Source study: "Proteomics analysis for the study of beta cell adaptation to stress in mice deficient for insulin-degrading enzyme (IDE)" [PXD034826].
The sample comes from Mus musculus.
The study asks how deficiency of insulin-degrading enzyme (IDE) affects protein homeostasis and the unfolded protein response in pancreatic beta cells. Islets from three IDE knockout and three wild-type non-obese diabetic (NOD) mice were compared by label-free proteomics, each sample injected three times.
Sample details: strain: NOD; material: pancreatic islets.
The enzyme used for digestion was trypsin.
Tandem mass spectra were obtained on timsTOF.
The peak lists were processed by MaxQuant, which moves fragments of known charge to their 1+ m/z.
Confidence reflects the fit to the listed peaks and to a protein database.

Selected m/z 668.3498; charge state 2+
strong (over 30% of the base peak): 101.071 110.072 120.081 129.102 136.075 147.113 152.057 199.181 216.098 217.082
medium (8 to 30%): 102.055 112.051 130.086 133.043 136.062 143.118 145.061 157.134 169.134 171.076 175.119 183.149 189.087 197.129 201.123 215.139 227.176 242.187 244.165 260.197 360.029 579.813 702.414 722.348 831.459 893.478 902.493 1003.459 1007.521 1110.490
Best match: SGALNSNDAFVLK, probability 0.99
Modifications: none
Elemental formula: C58H94N16O20
Matched intensity: 37%
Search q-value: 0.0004
Protein's organism: Mus musculus
Precursor neutral mass: 1334.685 Da
Assignments:
  120.081 immonium F
  129.102 y1-H2O
  130.086 y1-NH3
  145.061 b2
  147.113 y1
  216.098 b3
  242.187 y2-H2O
  260.197 y2
  893.478 y8
  1007.521 y9